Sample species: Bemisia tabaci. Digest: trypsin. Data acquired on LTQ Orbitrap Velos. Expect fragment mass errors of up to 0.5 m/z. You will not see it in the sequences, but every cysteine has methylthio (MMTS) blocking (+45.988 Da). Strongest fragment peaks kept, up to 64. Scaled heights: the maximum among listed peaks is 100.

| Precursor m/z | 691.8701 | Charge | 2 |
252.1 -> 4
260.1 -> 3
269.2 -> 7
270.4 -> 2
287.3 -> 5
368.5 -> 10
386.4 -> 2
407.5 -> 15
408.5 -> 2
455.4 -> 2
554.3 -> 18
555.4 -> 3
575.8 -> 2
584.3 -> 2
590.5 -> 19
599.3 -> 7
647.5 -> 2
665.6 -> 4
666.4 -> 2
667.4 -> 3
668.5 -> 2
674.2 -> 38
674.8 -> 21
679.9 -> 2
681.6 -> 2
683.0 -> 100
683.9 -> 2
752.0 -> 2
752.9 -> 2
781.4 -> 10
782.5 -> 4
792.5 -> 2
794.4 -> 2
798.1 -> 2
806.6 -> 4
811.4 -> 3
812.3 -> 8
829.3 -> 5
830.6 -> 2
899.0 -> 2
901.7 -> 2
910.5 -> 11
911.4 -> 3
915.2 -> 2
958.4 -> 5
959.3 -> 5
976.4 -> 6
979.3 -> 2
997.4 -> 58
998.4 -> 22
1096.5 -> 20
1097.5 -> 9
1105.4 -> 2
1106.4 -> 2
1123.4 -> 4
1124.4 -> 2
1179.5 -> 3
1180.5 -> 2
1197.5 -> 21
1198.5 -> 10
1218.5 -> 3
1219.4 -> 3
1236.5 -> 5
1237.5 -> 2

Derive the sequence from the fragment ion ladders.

Charge 2+ and m/z 691.8701 put the neutral mass of the precursor at 1381.726 Da.

y series, read from the C-terminus, beginning at water plus a proton (19.018):
y2 260.1: +241.1 = possibly K/Q + L/I (order not shown)
y3 407.5: +147.4 = F
y4 554.3: +146.8 = F
y5 667.4: +113.1 = L/I
y6 781.4: +114.0 = N
y7 910.5: +129.1 = E
y8 997.4: +86.9 = S
y9 1096.5: +99.1 = V
y10 1197.5: +101.0 = T
What is left from the last y ion to MH+: 185.2 = possibly A + N, or G + K/Q (order not shown)

Take a proton (1.007) as the start and read the b series from the N-terminus:
b 829.3: +828.3 = a stretch of undetermined residues
b 976.4: +147.1 = F
b 1123.4: +147.0 = F
b 1236.5: +113.1 = L/I
From the last b ion to the whole peptide (MH+ - H2O): 128.2 = K/Q

Result: <gap 185.2>TVSENLFFL(K/Q), incomplete where a mass is shown. Read L as L or I.

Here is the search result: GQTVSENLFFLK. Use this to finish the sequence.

GQ weighs 185.080, for the gap of 185.2.
The whole peptide comes to 1381.724 Da, against 1381.726 measured.

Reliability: 0.99
Annotation:
260.1,y2
407.5,y3
554.3,y4
667.4,y5
781.4,y6
910.5,y7
997.4,y8
1096.5,y9
1197.5,y10
599.3,y10 2+
829.3,b8
976.4,b9
1123.4,b10
1236.5,b11
1179.5,y10-H2O
590.5,y10-H2O 2+
269.2,b3-H2O
811.4,b8-H2O
812.3,b8-NH3
958.4,b9-H2O
1106.4,b10-NH3
1218.5,b11-H2O
1219.4,b11-NH3
683.0,parent-H2O 2+
408.5,y3 isotope
555.4,y4 isotope
782.5,y6 isotope
911.4,y7 isotope
998.4,y8 isotope
1097.5,y9 isotope
1124.4,b10 isotope
1198.5,y10 isotope
1237.5,b11 isotope